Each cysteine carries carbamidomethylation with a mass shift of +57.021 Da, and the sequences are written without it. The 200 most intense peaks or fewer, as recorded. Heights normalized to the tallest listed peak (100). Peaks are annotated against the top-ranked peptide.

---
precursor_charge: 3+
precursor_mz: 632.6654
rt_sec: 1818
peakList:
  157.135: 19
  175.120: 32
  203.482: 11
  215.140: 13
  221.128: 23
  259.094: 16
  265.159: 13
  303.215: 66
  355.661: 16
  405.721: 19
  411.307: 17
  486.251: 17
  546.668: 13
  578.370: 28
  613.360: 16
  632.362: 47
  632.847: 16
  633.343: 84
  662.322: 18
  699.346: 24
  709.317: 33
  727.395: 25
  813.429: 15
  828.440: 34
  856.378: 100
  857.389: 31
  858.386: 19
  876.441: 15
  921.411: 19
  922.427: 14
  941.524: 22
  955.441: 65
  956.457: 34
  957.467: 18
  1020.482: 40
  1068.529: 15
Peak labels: y1 175.120; y2 303.215; y5 709.317; y6 856.378; y7 955.441; y8 1068.529; b5 613.360; b6 727.395; b7 828.440; b8 941.524; b7-H2O++ 405.721; internal-TL 215.140; internal-EE 259.094; y6 13C 857.389; y6 13C2 858.386
Sequence: KIEEINTLVFMCDKR
Reliability: 0.99
PTMs: only the fixed ones
Backbone bonds with an ion: 8 of 14
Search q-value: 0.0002

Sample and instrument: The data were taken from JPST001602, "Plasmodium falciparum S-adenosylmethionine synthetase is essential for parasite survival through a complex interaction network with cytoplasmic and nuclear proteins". Sample conditions: organism: Plasmodium falciparum; strain: NF54; extract: streptavidin pull-down of biotinylated proteins; method: nanoLC-MS/MS Orbitrap Exploris 480 DDA positive mode. Proteins were subjected to digestion with trypsin. The method of fragmentation was HCD.